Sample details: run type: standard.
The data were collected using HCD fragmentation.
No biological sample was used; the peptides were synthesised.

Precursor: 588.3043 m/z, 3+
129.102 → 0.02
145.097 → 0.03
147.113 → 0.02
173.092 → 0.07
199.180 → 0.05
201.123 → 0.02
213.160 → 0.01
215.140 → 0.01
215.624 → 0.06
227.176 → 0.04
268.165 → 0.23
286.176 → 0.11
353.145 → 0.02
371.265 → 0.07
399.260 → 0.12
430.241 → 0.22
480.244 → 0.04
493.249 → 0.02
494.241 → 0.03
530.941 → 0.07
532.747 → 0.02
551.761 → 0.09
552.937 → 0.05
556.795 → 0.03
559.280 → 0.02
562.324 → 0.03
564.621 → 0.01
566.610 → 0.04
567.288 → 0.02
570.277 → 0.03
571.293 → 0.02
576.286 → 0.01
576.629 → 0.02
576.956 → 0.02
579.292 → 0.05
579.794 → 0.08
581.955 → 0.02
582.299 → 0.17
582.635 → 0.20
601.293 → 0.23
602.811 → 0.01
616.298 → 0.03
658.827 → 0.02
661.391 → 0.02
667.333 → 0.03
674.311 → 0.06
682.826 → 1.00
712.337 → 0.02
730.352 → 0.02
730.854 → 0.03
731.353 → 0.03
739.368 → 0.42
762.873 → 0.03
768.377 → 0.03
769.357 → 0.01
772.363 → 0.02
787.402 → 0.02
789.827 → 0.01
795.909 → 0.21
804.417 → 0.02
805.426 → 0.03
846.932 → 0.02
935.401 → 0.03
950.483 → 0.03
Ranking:
#1 ATLIYVDKENGEPGTR (0.99)
Modifications: none
Calculated mass: 1761.8897 Da
Precursor mass error: +0.8 ppm
Share of listed intensity explained: 83%
Bonds covered: 11 of 15
Order not fixed by the main ion series: K8-E9, P13-R16
Assignments: y12(2+) 682.826 | y13(2+) 739.368 | b3-18 268.165 | y11(2+) 601.293 | y4 430.241 | y14(2+) 795.909 | p-18(3+)+i 582.635 | p-18(3+) 582.299 | b4 399.260 | b3 286.176 | y10(2+) 551.761 | b2 173.092 | a4 371.265 | y14(3+) 530.941 | y12-17(2+) 674.311 | y4(2+) 215.624 | internal LI-28 199.180 | internal LI 227.176 | a2 145.097 | b12(2+) 667.333 | b5 562.324 | y13-17(2+)+i 731.353 | y13-17(2+) 730.854 | y6 616.298 | y9(2+) 494.241 | y7 730.352 | b12-17(2+) 658.827 | b6 661.391 | y7-18 712.337 | y14-17(2+) 787.402 | y5 559.280 | y13(3+) 493.249 | internal TL 215.140 | y15(3+) 564.621 | b11(2+) 602.811